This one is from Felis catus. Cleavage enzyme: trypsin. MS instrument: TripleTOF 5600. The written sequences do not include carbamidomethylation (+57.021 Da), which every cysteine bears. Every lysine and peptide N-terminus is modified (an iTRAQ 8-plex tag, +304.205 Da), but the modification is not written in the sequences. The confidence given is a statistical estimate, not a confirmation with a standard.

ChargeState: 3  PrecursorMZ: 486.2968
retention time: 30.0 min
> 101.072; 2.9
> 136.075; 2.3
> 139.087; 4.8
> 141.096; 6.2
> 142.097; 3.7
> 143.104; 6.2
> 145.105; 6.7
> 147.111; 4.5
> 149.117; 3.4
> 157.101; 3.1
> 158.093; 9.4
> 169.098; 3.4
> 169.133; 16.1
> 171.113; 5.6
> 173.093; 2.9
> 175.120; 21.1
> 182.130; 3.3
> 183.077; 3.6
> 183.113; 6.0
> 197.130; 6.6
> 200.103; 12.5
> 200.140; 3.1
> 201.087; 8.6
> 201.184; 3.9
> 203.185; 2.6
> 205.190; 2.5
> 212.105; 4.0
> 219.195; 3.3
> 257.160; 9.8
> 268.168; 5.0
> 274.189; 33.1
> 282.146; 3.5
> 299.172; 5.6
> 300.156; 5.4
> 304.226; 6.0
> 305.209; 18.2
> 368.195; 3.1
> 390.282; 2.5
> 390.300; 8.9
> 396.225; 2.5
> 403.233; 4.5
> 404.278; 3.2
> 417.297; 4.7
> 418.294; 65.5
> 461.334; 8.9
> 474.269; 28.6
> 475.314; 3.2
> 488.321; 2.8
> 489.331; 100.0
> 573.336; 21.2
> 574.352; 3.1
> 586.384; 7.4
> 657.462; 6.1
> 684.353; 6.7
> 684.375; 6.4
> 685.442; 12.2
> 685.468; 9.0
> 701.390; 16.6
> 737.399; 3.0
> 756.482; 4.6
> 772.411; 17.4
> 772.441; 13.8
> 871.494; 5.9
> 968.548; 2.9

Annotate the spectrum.
y(1)+ +R at 175.12 | y(2)+ +V at 274.19 | y(3)+ +E at 403.23 | y(4)+ +A at 474.27 | y(5)+ +V at 573.34 | y(6)+ +Q at 701.39 | y(7)+ +A at 772.44 | y(8)+ +V at 871.49 | y(9)+ +P at 968.55 | b(1)+ +L at 418.29 | b(2)+ +A at 489.33 | b(3)+ +P at 586.38 | b(4)+ +V at 685.44 | b(5)+ +A at 756.48 | y(1)-NH3+ at 158.09 | y(2)-NH3+ at 257.16 | y(6)-NH3+ at 684.38 | a(1)+ at 390.30 | a(2)+ at 461.33 | a(4)+ at 657.46 | internal-AP at 169.10 | internal-PV-CO at 169.13 | internal-VA at 171.11 | internal-AE-CO at 173.09 | internal-AE-H2O at 183.08 | internal-PV at 197.13 | internal-AQ at 200.10 | internal-AE at 201.09 | internal-VAE-H2O at 282.15 | internal-VAQ at 299.17 | internal-VAE at 300.16 | internal-PVAQ at 396.23 | cleaved tag at 305.21

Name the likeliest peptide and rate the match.
LAPVAQVAEVR (almost certain)

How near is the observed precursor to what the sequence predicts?
The calculated value is m/z 486.2978, and the resulting error is -2.1 ppm.

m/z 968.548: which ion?
Peak at m/z 968.548, assigned y(9)+: the last 9 residues (PVAQVAEVR), charge 1+.